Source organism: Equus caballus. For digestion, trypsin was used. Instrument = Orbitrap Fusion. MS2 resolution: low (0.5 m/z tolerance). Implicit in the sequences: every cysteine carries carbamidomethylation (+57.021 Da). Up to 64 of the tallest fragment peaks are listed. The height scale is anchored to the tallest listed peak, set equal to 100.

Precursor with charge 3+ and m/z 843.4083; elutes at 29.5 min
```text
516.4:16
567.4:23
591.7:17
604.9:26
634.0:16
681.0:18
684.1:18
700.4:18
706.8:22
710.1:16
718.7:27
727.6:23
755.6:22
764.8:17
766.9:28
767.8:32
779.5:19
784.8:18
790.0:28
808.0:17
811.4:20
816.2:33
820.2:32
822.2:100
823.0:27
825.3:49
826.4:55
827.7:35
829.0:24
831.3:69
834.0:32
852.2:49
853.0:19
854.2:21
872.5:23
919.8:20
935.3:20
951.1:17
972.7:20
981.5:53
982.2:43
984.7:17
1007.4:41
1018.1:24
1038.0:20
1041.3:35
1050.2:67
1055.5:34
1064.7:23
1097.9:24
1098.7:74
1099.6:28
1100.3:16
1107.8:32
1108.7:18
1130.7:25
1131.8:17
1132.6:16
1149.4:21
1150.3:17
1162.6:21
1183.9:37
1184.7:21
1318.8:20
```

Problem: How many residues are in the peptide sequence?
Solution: The peptide is 22 residues long.

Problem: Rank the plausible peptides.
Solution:
  ACVVHGSDLKDM(+15.99)TPEQLDDILR	almost certain

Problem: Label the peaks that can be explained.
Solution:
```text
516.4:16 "y4"
567.4:23 "b5"
591.7:17 "b11^2+"
604.9:26 "unassigned"
634.0:16 "unassigned"
681.0:18 "unassigned"
684.1:18 "unassigned"
700.4:18 "unassigned"
706.8:22 "unassigned"
710.1:16 "unassigned"
718.7:27 "unassigned"
727.6:23 "unassigned"
755.6:22 "b14-18^2+"
764.8:17 "b14^2+"
766.9:28 "unassigned"
767.8:32 "unassigned"
779.5:19 "unassigned"
784.8:18 "unassigned"
790.0:28 "unassigned"
808.0:17 "unassigned"
811.4:20 "unassigned"
816.2:33 "unassigned"
820.2:32 "unassigned"
822.2:100 "unassigned"
823.0:27 "unassigned"
825.3:49 "unassigned"
826.4:55 "b8"
827.7:35 "unassigned"
829.0:24 "b15^2+"
831.3:69 "unassigned"
834.0:32 "unassigned"
852.2:49 "y14^2+"
853.0:19 "unassigned"
854.2:21 "unassigned"
872.5:23 "y7"
919.8:20 "unassigned"
935.3:20 "unassigned"
951.1:17 "unassigned"
972.7:20 "unassigned"
981.5:53 "y17^2+"
982.2:43 "unassigned"
984.7:17 "unassigned"
1007.4:41 "b18^2+"
1018.1:24 "unassigned"
1038.0:20 "unassigned"
1041.3:35 "unassigned"
1050.2:67 "y18^2+"
1055.5:34 "unassigned"
1064.7:23 "b19^2+"
1097.9:24 "unassigned"
1098.7:74 "y9"
1099.6:28 "unassigned"
1100.3:16 "unassigned"
1107.8:32 "unassigned"
1108.7:18 "unassigned"
1130.7:25 "unassigned"
1131.8:17 "unassigned"
1132.6:16 "unassigned"
1149.4:21 "y20^2+"
1150.3:17 "unassigned"
1162.6:21 "unassigned"
1183.9:37 "unassigned"
1184.7:21 "unassigned"
1318.8:20 "unassigned"
```